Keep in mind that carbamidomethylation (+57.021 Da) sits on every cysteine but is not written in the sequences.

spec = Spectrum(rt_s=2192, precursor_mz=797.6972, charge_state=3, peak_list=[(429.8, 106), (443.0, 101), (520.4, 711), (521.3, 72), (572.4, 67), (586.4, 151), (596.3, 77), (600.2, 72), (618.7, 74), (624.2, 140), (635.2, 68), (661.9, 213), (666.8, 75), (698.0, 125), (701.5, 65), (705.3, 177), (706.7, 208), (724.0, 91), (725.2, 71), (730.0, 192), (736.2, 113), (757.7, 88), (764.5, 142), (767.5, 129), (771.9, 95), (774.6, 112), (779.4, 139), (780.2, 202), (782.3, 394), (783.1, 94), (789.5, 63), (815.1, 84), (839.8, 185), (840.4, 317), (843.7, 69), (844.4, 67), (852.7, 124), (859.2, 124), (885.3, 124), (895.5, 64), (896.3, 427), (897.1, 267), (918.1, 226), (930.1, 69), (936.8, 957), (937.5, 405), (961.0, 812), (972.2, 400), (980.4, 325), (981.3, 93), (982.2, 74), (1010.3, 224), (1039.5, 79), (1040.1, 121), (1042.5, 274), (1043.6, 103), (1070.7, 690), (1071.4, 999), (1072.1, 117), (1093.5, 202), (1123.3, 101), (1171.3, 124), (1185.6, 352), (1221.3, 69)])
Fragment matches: 600.2: b5+; 706.7: b12++; 780.2: b13++; 782.3: y12++; 839.8: y13++; 896.3: y14++; 961.0: y15++; 980.4: y7+; 981.3: y7+ isotope; 1042.5: y16++; 1071.4: y17++; 1123.3: b18++
Sequence: SYGYELDPELDEFYTEHRK (probable, 90%)
Modified residues: none
Theoretical neutral mass: 2390.0703 Da
Mass error: -0.2 ppm
Share of listed intensity explained: 31%
From protein: Formate acetyltransferase (C8U37_10680, A0A2T5IM95)
Position in protein: 118-136
Precursor neutral mass: 2390.070 Da

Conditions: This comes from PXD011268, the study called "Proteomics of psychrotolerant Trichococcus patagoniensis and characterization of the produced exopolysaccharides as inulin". The origin of the sample is Trichococcus patagoniensis. Sample details: strain: DSM 18806T; material: cells; treatment: growth at 30 °C; extract: French press lysate, in-gel tryptic digest; fraction: gel slice a. Enzyme: trypsin. The fragmentation method was CID, and the measurements were made on LTQ Orbitrap. Fragment tolerance: 0.5 m/z.